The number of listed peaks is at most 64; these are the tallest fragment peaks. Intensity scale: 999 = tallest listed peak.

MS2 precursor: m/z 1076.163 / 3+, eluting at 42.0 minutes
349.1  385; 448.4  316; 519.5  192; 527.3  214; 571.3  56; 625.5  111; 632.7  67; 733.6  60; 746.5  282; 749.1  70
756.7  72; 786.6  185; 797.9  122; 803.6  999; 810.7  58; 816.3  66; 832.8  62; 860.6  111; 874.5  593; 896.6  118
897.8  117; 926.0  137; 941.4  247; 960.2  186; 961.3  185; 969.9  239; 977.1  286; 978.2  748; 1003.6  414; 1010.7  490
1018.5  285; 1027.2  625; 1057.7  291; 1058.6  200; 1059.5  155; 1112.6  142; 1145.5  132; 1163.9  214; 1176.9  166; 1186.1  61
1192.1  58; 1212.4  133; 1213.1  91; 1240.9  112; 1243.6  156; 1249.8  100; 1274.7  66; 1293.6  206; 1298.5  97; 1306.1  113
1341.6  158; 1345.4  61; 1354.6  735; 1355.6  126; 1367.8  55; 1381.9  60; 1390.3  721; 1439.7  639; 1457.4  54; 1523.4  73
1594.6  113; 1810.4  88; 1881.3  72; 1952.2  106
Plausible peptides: {"[+229.1629]-LDS[+79.9663]PPPS[+79.9663]PITEASEAAEAAEAGNLAVSSR": 0.98}
Mods: a TMT 6/10/11-plex tag on the N-terminus, phosphorylation on S3 and phosphorylation on S7
Bond coverage: 14 of 28
What each peak is: 349.1: y3, 448.4: y4, 519.5: y5, 746.5: y7, 803.6: y8, 874.5: y9, 1003.6: y10, 1145.5: y12, 1274.7: y13, 625.5: b3, 1293.6: b9, 1594.6: b12, 797.9: b12^2, 941.4: b15^2, 977.1: b16^2, 1112.6: b19^2, 1176.9: b20^2, 1212.4: b21^2, 1240.9: b22^2, 1298.5: b23^2, 1354.6: b24^2, 1390.3: b25^2, 1439.7: b26^2, 786.6: y8-17, 1057.7: y11-17, 527.3: b3-98, 749.1: b12-98^2, 1163.9: b21-98^2, 1192.1: b22-98^2, 1306.1: b24-98^2, 1341.6: b25-98^2, 1058.6: y11-17 iso1

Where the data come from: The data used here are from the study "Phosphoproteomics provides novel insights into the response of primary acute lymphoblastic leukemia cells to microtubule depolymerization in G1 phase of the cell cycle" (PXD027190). The sample comes from Homo sapiens. Digest: trypsin. The instrument in this experiment was Orbitrap Fusion Lumos. Fragment masses are of low resolution, good to about 0.5 m/z.